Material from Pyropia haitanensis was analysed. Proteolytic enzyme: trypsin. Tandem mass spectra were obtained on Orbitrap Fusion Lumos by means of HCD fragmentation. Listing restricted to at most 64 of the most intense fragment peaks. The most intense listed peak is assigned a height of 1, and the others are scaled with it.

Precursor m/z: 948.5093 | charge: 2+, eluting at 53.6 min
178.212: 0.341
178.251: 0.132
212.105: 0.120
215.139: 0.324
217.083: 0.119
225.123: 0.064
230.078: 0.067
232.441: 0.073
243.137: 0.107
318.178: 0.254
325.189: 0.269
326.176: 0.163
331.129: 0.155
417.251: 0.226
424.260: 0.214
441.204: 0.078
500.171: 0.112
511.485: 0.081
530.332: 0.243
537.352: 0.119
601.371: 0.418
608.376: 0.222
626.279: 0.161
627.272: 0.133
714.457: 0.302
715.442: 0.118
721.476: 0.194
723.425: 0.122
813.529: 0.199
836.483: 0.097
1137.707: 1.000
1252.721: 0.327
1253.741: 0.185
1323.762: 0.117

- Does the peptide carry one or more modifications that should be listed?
  No reportable modification.

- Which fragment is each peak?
  - 212.105: int PN
- 215.139: a2
- 217.083: int TD
- 225.123: b2-H2O
- 230.078: int DN
- 243.137: b2
- 318.178: y3
- 325.189: int PNI
- 326.176: b3-H2O
- 331.129: int TDN
- 417.251: y4
- 424.260: int PNIV
- 441.204: b4-H2O
- 530.332: y5
- 601.371: y6
- 608.376: int PNIVIA
- 626.279: b6-H2O
- 627.272: b6-NH3
- 714.457: y7
- 813.529: y8
- 1137.707: y11
- 1252.721: y12
- 1323.762: y13

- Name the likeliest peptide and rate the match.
  ELTDNADPNIVIALVGNK
ID confidence: firm, 99%